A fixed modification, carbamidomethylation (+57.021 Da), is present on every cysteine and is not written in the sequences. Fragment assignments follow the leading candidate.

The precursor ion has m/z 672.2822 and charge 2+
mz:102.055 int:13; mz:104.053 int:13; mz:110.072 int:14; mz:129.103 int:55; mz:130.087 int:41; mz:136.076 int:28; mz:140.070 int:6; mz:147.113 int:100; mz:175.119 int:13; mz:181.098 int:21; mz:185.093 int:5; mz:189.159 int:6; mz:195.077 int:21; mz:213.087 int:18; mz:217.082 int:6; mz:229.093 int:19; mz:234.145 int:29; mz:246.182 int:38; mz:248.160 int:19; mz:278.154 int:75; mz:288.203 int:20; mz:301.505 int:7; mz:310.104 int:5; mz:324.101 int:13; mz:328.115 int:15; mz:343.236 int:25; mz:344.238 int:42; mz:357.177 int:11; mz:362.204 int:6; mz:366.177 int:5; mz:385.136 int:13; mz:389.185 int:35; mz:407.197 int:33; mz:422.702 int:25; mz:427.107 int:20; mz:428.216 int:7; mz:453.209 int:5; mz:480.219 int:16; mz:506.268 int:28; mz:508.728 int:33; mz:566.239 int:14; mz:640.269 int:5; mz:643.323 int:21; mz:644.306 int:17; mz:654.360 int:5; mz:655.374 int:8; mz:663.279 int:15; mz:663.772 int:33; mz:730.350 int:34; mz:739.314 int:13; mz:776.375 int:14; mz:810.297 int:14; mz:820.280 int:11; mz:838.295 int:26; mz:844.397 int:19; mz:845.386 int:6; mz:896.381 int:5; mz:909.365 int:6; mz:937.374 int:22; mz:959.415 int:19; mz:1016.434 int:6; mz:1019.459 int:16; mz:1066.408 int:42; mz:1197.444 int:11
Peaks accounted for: [(147.11, "y1"), (278.15, "y2"), (407.20, "y3"), (506.27, "y4"), (643.32, "y5"), (730.35, "y6"), (844.40, "y7"), (422.70, "y7^2+"), (959.42, "y8"), (480.22, "y8^2+"), (1016.43, "y9"), (508.73, "y9^2+"), (566.24, "y10^2+"), (213.09, "b2"), (328.12, "b3"), (385.14, "b4"), (838.30, "b8"), (937.37, "b9"), (1066.41, "b10"), (1197.44, "b11"), (129.10, "y1-H2O"), (130.09, "y1-NH3"), (389.19, "y3-H2O"), (195.08, "b2-H2O"), (310.10, "b3-H2O"), (820.28, "b8-H2O"), (185.09, "a2"), (810.30, "a8"), (909.37, "a9"), (663.28, "precursor-H2O^2+"), (663.77, "precursor-NH3^2+"), (217.08, "int TD"), (366.18, "int HVE"), (453.21, "int SHVE"), (102.06, "immonium E"), (104.05, "immonium M"), (110.07, "immonium H")]
Likeliest peptide: [Gln->pyro-Glu]-QTDGDNSHVEMK - 99%
Modifications: cyclisation to pyroglutamate on the N-terminus | Elemental formula: C53H82N16O23S | Calculated mass: 1342.5459 Da | Precursor error: +2.9 ppm | Bonds covered: 10 of 11 | From protein: Transferrin receptor protein 1 (TFRC, Q90997) | Measured neutral mass: 1342.550 Da | Stretches of unproven order: Q1-T2

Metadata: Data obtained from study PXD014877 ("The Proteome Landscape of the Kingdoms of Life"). Recorded for this sample: organism: Gallus gallus; fraction: high-pH fraction 7. The sample was digested using trypsin. How were the spectra acquired? On Q Exactive, using HCD.